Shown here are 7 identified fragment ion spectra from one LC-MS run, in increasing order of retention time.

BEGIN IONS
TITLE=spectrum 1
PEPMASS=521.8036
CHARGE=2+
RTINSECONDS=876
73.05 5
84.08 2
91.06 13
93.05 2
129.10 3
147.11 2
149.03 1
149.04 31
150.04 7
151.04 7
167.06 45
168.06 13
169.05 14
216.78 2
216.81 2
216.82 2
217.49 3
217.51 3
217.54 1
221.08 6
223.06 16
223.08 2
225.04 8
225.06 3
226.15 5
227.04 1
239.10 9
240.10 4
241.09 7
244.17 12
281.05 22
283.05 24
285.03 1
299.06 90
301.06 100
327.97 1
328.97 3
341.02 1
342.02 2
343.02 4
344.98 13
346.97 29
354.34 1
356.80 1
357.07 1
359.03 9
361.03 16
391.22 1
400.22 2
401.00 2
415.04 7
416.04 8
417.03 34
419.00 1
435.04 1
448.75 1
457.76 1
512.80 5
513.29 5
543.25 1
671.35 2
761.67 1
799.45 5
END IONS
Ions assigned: 84.08 = Imm-K-NH3; 129.10 = y1-H2O; 147.11 = y1; 226.15 = y2-H2O; 244.17 = y2; 391.22 = b6-H2O^2; 400.22 = b6^2; 448.75 = b7^2; 512.80 = precursor-H2O^2; 513.29 = precursor-NH3^2; 543.25 = b4; 671.35 = b5; 799.45 = b6
Matches: {"REQEKKPK": "90%"}
Neutral mass: 1041.593 Da
Residues whose order the peaks leave open: R1-E4

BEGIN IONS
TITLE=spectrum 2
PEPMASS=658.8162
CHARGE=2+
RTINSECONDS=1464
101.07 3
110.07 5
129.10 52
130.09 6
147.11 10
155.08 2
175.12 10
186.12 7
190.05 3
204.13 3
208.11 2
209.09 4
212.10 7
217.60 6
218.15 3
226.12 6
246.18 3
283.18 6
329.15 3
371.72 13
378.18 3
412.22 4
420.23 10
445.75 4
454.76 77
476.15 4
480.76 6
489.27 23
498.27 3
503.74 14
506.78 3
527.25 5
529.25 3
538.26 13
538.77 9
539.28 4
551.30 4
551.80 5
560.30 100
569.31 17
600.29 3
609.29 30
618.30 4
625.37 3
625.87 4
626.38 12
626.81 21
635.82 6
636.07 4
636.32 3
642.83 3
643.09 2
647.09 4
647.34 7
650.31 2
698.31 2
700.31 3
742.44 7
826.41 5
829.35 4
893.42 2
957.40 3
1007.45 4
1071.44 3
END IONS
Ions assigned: 101.07 = Imm-Q; 129.10 = y1-H2O; 130.09 = y1-NH3; 147.11 = y1; 190.05 = b1; 246.18 = y2; 498.27 = y9-NH3^2; 506.78 = y9^2; 600.29 = y5-NH3; 650.31 = precursor-NH3^2; 700.31 = b6; 829.35 = b7; 893.42 = b8-CH4SO; 957.40 = b8; 1007.45 = b9-CH4SO; 1071.44 = b9
Matches: {"(+42.01)-M(+15.99)DRAPAEQNVK": "90%"}
Neutral mass: 1315.618 Da
Residues whose order the peaks leave open: R3-A6

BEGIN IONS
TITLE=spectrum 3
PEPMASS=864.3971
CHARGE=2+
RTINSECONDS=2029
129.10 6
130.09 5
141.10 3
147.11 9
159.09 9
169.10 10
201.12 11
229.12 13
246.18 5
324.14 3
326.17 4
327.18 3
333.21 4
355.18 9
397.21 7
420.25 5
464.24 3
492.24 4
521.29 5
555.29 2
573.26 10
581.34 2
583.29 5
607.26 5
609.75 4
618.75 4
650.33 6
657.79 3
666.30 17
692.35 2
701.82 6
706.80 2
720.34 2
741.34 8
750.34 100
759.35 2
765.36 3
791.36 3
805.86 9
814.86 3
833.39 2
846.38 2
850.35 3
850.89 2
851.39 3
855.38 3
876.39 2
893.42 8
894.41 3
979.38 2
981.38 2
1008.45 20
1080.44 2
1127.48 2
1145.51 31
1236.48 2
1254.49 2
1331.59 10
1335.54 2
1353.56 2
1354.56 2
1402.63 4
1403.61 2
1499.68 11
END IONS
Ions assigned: 129.10 = y1-H2O; 130.09 = y1-NH3; 141.10 = PA-CO internal; 147.11 = y1; 159.09 = Imm-W; 169.10 = PA internal; 201.12 = a2; 229.12 = b2; 246.18 = y2; 324.14 = WH internal; 326.17 = b3; 333.21 = y3; 355.18 = PAW internal; 397.21 = b4; 420.25 = y4; 492.24 = PAWH internal; 521.29 = y5; 555.29 = a5; 573.26 = y10^2; 583.29 = b5; 607.26 = PAWHD internal; 650.33 = y6; 657.79 = y11-NH3^2; 666.30 = y11^2; 692.35 = a6; 701.82 = y12^2; 720.34 = b6; 741.34 = y13-H2O^2; 750.34 = y13^2; 765.36 = y7; 805.86 = y14-H2O^2; 814.86 = y14^2; 876.39 = y8-NH3; 893.42 = y8; 1008.45 = y9; 1145.51 = y10; 1331.59 = y11; 1402.63 = y12; 1499.68 = y13
Matches: {"VEPAWHDQDETSSVK": "99%"}
Neutral mass: 1726.780 Da
Residues whose order the peaks leave open: none

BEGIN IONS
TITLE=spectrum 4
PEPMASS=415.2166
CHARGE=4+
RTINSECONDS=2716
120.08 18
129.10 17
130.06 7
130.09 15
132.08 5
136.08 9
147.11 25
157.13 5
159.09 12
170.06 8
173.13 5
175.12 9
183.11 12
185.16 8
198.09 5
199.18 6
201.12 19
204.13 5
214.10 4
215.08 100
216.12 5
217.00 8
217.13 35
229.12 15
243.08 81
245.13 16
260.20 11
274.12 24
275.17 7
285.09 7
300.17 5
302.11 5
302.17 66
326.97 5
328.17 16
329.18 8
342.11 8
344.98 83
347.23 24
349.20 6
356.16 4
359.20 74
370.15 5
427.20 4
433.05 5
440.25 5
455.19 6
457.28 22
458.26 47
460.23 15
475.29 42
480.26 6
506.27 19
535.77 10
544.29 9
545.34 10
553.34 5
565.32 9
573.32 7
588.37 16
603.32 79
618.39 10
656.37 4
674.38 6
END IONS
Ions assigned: 129.10 = y1-H2O; 130.09 = y1-NH3; 136.08 = Imm-Y; 147.11 = y1; 159.09 = Imm-W; 204.13 = y2; 275.17 = y3; 480.26 = y8^2; 535.77 = y9-NH3^2; 544.29 = y9^2
Matches: {"WGDLVQVERYHAGK": "90%"}
Neutral mass: 1656.837 Da
Residues whose order the peaks leave open: W1-V5, V7-H11

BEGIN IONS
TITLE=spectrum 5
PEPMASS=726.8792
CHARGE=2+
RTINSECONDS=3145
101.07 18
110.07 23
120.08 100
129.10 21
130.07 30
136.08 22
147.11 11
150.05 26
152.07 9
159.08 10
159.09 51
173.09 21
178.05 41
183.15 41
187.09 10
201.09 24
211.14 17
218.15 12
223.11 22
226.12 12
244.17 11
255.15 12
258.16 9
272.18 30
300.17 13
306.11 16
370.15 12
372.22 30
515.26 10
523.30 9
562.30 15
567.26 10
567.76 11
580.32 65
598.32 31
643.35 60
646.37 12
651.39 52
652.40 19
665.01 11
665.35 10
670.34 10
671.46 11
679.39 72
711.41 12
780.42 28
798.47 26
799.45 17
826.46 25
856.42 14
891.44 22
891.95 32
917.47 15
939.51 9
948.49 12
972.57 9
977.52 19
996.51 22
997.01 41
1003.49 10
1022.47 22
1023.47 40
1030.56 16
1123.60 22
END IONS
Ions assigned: 129.10 = y1-H2O; 136.08 = Imm-Y; 147.11 = y1; 159.09 = Imm-W; 223.11 = a2; 671.46 = y6; 972.57 = y8
Matches: {"SYTEDWAVVVRK": "90%"}
Neutral mass: 1451.744 Da
Residues whose order the peaks leave open: S1-E4, D5-W6, A7-R11

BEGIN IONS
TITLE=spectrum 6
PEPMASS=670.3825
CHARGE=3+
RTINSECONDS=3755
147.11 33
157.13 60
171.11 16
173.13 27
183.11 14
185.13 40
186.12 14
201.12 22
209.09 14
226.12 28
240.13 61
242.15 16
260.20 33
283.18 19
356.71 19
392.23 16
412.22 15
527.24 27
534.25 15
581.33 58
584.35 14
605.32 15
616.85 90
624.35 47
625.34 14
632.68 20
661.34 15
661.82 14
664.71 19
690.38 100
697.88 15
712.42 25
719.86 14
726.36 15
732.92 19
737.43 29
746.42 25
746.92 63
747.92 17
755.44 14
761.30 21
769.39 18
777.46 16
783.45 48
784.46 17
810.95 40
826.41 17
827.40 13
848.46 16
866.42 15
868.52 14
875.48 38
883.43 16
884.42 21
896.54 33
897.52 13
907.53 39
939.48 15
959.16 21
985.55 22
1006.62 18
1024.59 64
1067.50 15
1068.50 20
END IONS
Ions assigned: 157.13 = AL-CO internal; 173.13 = IS-CO internal; 183.11 = IS-H2O internal; 185.13 = AL internal; 201.12 = IS internal; 242.15 = LQ internal; 260.20 = y2; 356.71 = b6^2; 392.23 = b7^2; 581.33 = b10^2; 584.35 = b5; 616.85 = b11^2; 664.71 = precursor-NH3^3; 690.38 = b12^2; 712.42 = b6; 746.92 = b13^2; 777.46 = y6; 783.45 = b7; 810.95 = b14^2; 875.48 = b15^2; 896.54 = b8; 985.55 = y8; 1024.59 = b9
Matches: {"RISINQALQHAFIQEKI": "99%"}
Neutral mass: 2008.126 Da
Residues whose order the peaks leave open: R1-N5, K16-I17

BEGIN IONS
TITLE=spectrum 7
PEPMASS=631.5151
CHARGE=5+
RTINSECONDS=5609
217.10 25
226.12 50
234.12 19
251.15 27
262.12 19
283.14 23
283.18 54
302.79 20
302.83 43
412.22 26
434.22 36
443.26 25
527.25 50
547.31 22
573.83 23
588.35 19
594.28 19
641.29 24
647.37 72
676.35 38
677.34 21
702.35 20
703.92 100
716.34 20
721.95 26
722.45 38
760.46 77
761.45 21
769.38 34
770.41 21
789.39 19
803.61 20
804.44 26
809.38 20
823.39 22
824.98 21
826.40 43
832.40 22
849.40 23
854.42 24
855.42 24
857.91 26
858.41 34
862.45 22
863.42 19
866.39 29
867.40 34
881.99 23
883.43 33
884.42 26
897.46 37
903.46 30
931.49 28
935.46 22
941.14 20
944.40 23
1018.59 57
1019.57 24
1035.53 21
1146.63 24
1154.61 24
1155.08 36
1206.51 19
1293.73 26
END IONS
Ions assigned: 434.22 = y4; 547.31 = y5; 573.83 = y10^2; 594.28 = b5; 647.37 = y11^2; 676.35 = y6; 703.92 = y12^2; 760.46 = y13^2; 804.44 = y7; 824.98 = y14^2; 881.99 = y15^2; 941.14 = b24^3; 1018.59 = y9; 1154.61 = y20^2; 1293.73 = y11
Matches: {"GQFNFDHPDAFDNELIFKTLKEITEGK": "99%"}
Neutral mass: 3152.539 Da
Residues whose order the peaks leave open: G1-F5, D6-H7, P8-D12, T19-L20, E25-K27

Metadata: Sample species: Mus musculus. Protease: trypsin. Setup: Q Exactive HF-X, HCD.